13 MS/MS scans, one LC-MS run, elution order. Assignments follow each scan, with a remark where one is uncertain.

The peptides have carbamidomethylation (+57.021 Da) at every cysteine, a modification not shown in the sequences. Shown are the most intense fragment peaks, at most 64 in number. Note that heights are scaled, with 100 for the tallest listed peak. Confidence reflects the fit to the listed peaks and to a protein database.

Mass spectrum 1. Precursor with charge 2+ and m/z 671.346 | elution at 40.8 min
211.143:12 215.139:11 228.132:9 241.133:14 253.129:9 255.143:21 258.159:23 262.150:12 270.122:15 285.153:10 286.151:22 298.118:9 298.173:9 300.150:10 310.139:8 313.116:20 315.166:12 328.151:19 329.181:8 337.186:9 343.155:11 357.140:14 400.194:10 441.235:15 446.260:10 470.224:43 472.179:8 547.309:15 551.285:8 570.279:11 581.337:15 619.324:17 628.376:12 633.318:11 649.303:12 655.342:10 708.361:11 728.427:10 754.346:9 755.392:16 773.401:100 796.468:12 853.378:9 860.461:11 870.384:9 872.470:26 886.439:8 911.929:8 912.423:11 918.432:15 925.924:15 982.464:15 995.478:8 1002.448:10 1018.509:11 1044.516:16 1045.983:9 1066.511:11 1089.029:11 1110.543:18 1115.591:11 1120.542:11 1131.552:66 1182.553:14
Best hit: (+26)-IASGDVPETIEGK
Estimated confidence: 0.85
Monoisotopic mass: 1340.6824 Da
Explained peaks: b2+ 211.143 | b3+ 298.173 | internal-PET-H2O 310.139 | y3-H2O+ 315.166 | internal-PET 328.151 | b4-H2O+ 337.186 | internal-PETI 441.235 | y4+ 446.260 | b5+ 470.224 | y5+ 547.309 | b6-H2O+ 551.285 | internal-PETIE 570.279 | y7-H2O+ 755.392 | y7+ 773.401 | y8+ 872.470 | y10+ 1044.516 | b11-H2O+ 1120.542 | y11+ 1131.552

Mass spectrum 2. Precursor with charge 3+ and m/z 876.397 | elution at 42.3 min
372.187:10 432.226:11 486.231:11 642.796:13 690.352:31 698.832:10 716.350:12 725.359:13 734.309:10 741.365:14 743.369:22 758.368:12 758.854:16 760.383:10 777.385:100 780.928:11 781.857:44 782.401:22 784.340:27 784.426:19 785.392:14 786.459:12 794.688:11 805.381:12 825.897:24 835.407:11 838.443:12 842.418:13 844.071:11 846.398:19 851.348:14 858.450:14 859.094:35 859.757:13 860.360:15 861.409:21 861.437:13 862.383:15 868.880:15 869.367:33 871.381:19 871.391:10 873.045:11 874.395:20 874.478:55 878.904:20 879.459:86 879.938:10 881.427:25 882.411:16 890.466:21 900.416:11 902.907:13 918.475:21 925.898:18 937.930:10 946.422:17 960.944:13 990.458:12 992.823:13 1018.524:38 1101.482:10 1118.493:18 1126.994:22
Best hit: AFGVGFGSHEEN(deam)GSTMQLSSNQVSR
Estimated confidence: 0.80
Explained peaks: b5+ 432.226 | y6+ 690.352 | y7+ 777.385 | b17-H2O++ 860.360 | b17++ 869.367 | y8+ 890.466 | b18++ 925.898 | y9+ 1018.524 | b11+ 1118.493 | y21++ 1126.994

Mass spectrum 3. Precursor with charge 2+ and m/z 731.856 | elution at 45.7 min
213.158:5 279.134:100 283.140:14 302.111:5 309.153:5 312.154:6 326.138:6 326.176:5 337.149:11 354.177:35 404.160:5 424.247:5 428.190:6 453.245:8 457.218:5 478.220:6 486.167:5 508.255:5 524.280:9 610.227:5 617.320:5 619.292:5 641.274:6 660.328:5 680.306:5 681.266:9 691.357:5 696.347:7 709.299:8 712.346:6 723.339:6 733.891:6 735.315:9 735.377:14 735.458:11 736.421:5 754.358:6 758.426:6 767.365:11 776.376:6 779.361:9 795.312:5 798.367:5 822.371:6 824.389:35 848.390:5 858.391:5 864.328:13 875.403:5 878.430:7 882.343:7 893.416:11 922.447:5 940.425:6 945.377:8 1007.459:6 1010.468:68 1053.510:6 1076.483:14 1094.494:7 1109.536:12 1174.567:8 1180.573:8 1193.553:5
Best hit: (+26)-QGAAVWGGADTFTR
Estimated confidence: 0.40
Explained peaks: b3+ 283.140 | b4-NH3+ 337.149 | b4+ 354.177 | b5+ 453.245 | y4+ 524.280 | b7+ 696.347 | p-NH3++ 723.339 | y7+ 767.365 | y9+ 1010.468 | y10+ 1109.536 | y11+ 1180.573

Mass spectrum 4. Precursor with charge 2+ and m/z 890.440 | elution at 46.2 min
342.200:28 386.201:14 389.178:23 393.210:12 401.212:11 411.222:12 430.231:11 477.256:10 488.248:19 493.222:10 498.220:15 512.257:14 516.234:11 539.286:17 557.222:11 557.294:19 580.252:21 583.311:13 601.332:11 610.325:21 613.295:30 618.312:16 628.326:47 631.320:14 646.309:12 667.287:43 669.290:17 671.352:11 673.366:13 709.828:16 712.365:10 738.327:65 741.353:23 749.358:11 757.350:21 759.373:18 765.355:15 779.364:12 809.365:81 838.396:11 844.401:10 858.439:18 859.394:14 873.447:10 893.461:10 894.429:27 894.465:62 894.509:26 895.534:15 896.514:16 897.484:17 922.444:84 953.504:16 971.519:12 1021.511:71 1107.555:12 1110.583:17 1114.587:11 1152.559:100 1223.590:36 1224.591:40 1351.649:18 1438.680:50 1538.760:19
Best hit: unassigned

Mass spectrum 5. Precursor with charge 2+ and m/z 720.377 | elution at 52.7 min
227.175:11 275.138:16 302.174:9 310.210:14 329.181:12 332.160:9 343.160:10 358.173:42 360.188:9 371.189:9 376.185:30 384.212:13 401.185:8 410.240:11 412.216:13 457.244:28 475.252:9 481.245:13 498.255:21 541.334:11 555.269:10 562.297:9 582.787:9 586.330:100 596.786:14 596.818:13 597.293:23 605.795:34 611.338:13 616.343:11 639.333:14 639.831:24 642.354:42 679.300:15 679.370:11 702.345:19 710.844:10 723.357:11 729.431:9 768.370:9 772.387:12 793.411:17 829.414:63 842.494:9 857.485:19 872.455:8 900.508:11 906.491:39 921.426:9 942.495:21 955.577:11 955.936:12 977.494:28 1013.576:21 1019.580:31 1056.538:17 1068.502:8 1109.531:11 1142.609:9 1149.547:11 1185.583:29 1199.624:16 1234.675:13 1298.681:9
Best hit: (ac)-VLENLGADPSNIR
Estimated confidence: 0.90
Molecular formula: C61H102N18O22
Monoisotopic mass: 1438.7416 Da
Explained peaks: a2+ 227.175 | b3+ 384.212 | internal-PSNI 412.216 | b4+ 498.255 | y5+ 586.330 | b5+ 611.338 | y7+ 772.387 | y8+ 829.414 | y9+ 942.495 | y10+ 1056.538 | y11+ 1185.583

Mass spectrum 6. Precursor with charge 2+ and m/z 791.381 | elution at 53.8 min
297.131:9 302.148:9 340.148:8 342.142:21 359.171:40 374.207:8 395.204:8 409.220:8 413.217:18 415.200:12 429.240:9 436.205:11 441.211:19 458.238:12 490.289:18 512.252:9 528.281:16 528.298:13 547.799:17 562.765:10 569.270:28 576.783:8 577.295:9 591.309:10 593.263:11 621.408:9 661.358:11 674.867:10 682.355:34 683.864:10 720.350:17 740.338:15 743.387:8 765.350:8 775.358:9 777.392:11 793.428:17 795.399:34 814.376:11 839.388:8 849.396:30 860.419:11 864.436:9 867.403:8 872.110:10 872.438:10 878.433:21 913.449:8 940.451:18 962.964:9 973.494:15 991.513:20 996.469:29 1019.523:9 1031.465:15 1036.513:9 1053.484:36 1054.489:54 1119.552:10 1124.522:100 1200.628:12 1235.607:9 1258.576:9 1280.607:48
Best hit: (+26)-QFGVAGFEESVETR
Estimated confidence: 0.85
Monoisotopic mass: 1580.7471 Da
Explained peaks: b2+ 302.148 | b3-NH3+ 342.142 | b3+ 359.171 | b4-NH3+ 441.211 | b4+ 458.238 | b5-NH3+ 512.252 | y10++ 562.765 | b6-NH3+ 569.270 | y5+ 591.309 | y6+ 720.350 | y7+ 849.396 | y8+ 996.469 | y9+ 1053.484 | y10+ 1124.522 | y12+ 1280.607

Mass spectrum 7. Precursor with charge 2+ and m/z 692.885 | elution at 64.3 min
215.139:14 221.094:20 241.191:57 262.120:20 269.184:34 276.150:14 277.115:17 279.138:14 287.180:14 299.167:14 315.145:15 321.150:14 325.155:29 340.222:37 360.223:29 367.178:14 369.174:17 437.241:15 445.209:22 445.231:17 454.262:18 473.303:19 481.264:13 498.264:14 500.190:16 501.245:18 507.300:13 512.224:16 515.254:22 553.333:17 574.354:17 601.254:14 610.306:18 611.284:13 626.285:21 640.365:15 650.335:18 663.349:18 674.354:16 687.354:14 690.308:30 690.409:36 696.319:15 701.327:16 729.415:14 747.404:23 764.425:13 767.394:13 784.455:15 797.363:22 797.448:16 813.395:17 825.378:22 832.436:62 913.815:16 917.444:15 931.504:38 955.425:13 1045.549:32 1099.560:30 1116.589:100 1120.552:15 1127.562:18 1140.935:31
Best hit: (ac)-ILANVEETIGVGK
Estimated confidence: 0.85
Molecular formula: C61H105N15O21
Monoisotopic mass: 1383.7609 Da
Explained peaks: a2+ 241.191 | b2+ 269.184 | b3+ 340.222 | y4+ 360.223 | b4-NH3+ 437.241 | b4+ 454.262 | y5+ 473.303 | b5+ 553.333 | y6+ 574.354 | y8+ 832.436 | y9+ 931.504 | y10+ 1045.549 | y11-NH3+ 1099.560 | y11+ 1116.589

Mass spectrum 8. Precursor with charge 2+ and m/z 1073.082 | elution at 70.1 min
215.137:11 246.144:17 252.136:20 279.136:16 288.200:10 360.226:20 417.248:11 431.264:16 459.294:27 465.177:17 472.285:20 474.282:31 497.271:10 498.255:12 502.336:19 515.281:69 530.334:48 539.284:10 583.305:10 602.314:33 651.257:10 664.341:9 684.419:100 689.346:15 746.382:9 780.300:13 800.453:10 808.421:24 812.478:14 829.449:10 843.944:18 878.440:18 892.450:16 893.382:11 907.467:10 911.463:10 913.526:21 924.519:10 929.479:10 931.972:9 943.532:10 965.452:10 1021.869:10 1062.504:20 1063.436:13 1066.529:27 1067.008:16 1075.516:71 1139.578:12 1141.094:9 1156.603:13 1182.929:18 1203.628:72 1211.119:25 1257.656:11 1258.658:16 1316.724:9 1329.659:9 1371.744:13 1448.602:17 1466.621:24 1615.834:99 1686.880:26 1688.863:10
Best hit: VFIVAPDSLPTLFEGSPSIR
Estimated confidence: 0.90
Molecular formula: C100H157N23O29
Monoisotopic mass: 2144.1518 Da
Explained peaks: y2+ 288.200 | b3+ 360.226 | internal-FIVA 431.264 | b4+ 459.294 | y4+ 472.285 | a5+ 502.336 | b5+ 530.334 | y11++ 602.314 | y15++ 808.421 | b8+ 829.449 | y16++ 843.944 | y8+ 892.450 | b9-H2O+ 924.519 | y11+ 1203.628 | y12+ 1316.724 | y15+ 1615.834 | y16+ 1686.880

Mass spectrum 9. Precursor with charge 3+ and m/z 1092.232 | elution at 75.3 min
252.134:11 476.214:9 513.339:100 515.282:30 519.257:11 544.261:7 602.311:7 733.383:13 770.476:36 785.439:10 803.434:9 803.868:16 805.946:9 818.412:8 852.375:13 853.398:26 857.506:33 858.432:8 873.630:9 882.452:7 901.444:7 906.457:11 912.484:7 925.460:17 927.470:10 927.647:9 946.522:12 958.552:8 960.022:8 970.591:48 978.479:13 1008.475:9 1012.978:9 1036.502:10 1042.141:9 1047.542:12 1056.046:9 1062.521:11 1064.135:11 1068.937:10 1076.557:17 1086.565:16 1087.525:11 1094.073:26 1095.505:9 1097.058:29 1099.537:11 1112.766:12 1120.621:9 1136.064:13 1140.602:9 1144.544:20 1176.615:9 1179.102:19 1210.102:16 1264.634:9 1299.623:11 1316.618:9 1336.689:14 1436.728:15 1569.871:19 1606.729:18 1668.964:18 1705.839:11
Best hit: VPWSTLESVGDQSGYVN(deam)GINTVLSGSIPVLGK
Estimated confidence: 0.45
Other possibilities: VPWSTLESVGDQSGYVNGIN(deam)TVLSGSIPVLGK [0.10]
The doubt is over which residue is modified.
Explained peaks, assuming the first: y5+ 513.339 | y8+ 770.476 | y16++ 785.439 | y9+ 857.506 | y10+ 970.591 | p-NH3+++ 1086.565 | y24-H2O++ 1179.102 | b12+ 1299.623 | y16+ 1569.871 | b15+ 1606.729 | y17+ 1668.964

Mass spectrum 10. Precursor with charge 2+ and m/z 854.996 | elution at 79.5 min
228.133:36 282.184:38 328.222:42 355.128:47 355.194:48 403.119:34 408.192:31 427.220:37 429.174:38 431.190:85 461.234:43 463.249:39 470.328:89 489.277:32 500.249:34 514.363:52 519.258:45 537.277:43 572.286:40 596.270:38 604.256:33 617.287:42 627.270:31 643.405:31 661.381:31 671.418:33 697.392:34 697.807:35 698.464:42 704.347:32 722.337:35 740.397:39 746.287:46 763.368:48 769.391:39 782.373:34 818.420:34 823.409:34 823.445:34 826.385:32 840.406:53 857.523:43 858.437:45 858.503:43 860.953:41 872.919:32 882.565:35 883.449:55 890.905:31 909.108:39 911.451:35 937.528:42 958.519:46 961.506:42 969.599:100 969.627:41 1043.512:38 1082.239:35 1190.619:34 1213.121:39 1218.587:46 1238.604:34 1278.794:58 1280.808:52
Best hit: PAFDPVLSALLDPIIK
Estimated confidence: 0.45
Explained peaks: b4+ 431.190 | y4+ 470.328 | b7+ 740.397 | y8+ 882.565 | y9+ 969.599 | y12+ 1278.794

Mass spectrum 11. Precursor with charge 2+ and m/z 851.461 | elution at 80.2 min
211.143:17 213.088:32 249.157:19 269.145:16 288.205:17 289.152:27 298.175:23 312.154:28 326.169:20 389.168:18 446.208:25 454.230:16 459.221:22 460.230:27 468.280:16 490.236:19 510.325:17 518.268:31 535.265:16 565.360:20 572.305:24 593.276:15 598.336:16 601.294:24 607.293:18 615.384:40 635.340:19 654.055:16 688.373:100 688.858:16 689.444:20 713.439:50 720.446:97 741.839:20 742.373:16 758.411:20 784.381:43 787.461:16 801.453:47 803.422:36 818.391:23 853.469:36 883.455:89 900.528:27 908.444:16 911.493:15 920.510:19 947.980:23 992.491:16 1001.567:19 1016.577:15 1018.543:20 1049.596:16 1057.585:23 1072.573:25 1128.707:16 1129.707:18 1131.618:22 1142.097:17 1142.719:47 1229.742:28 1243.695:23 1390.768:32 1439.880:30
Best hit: (+26)-DAVFLETVIGLSQQR
Estimated confidence: 0.85
Monoisotopic mass: 1700.9097 Da
Explained peaks: b2+ 213.088 | b3+ 312.154 | b4+ 459.221 | y4+ 518.268 | b5+ 572.305 | y6+ 688.373 | b7-H2O+ 784.381 | y7+ 801.453 | b8-H2O+ 883.455 | y8+ 900.528 | y9+ 1001.567 | y11+ 1243.695 | y12+ 1390.768

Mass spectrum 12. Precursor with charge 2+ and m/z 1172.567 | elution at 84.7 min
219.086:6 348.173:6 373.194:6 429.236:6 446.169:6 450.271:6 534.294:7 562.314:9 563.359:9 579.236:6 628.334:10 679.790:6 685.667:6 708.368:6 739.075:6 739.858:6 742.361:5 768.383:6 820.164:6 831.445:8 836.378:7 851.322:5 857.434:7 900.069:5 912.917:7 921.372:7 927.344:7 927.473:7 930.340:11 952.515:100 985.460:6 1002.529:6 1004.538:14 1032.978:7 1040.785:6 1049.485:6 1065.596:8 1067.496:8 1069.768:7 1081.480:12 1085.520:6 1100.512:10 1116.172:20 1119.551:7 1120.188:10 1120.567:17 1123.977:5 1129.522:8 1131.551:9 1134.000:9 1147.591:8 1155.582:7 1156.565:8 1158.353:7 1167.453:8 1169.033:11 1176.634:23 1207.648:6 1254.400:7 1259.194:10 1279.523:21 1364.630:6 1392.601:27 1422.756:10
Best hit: (+26)-VFIM(ox)DNCEDIIPEYLGFVK
Estimated confidence: 0.35
Explained peaks: y4+ 450.271 | y5+ 563.359 | y8+ 952.515 | y9+ 1065.596 | b10+ 1279.523 | a11+ 1364.630 | b11+ 1392.601 | y12+ 1422.756

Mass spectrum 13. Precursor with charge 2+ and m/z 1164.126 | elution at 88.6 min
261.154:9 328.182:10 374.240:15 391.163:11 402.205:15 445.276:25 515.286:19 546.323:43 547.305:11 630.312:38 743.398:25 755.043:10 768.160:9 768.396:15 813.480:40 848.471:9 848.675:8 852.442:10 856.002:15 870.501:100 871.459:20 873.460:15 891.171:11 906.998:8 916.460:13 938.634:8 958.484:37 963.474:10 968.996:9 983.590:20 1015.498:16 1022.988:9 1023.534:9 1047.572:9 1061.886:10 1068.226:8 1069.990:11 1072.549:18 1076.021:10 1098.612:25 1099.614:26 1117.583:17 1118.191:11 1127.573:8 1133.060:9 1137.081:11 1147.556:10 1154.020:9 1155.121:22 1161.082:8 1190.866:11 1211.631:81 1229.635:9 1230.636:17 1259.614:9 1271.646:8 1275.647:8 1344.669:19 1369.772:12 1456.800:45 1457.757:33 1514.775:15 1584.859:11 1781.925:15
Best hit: (+26)-DFLLDLQSGTLDLGPAVTALNK
Estimated confidence: 0.85
Monoisotopic mass: 2326.2420 Da
Explained peaks: y2+ 261.154 | y3+ 374.240 | b3+ 402.205 | y4+ 445.276 | b4+ 515.286 | y5+ 546.323 | b5+ 630.312 | b6+ 743.398 | y8+ 813.480 | y9+ 870.501 | b7+ 871.459 | y18++ 906.998 | b8+ 958.484 | y10+ 983.590 | b9+ 1015.498 | y11+ 1098.612 | y11+ M+1 1099.614 | p-H2O++ 1155.121 | b11-H2O+ 1211.631 | b11+ 1229.635 | b12+ 1344.669 | y14+ 1369.772 | y15+ 1456.800 | b13+ 1457.757 | b14+ 1514.775 | y16+ 1584.859 | b17+ 1781.925

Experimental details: Organism(s): Arabidopsis thaliana. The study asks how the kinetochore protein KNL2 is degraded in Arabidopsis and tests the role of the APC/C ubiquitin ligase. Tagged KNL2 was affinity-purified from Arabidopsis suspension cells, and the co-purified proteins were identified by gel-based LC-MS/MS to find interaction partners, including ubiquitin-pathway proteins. Recorded for this sample: extract: IgG bead affinity purification, in-gel tryptic digest. Enzymatic digestion was performed using trypsin. Mass spectrometer used: maXis.